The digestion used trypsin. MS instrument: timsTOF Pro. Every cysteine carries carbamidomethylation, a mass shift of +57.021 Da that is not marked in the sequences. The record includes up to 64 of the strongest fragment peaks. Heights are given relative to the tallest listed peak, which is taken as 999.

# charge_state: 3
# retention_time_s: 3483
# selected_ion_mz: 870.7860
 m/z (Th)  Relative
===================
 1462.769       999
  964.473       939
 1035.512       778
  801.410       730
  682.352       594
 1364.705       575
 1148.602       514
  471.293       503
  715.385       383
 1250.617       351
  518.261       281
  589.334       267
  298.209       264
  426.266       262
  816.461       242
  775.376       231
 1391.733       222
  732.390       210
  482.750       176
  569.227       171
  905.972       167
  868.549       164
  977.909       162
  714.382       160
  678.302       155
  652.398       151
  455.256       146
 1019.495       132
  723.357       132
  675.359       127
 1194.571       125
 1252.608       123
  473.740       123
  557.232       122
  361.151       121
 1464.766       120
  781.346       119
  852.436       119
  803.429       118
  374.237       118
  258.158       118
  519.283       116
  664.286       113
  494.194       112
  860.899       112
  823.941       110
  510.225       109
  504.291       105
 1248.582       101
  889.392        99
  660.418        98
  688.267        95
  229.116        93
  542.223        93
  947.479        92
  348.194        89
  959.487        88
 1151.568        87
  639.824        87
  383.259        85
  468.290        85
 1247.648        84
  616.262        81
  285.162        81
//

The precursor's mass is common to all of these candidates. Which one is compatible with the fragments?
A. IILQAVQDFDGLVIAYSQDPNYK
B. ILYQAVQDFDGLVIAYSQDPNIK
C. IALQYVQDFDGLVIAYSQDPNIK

C

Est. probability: 99%
Interpreted peaks: 298.21: b3, 348.19: IAY internal, 374.24: y3, 426.27: b4, 471.29: y4, 473.74: y8-H2O++, 482.75: y8++, 518.26: y9++, 589.33: b5, 714.38: y6, 801.41: y7, 816.46: b7, 964.47: y8, 1035.51: y9, 1148.60: y10, 1247.65: y11, 1250.62: b11, 1462.77: b13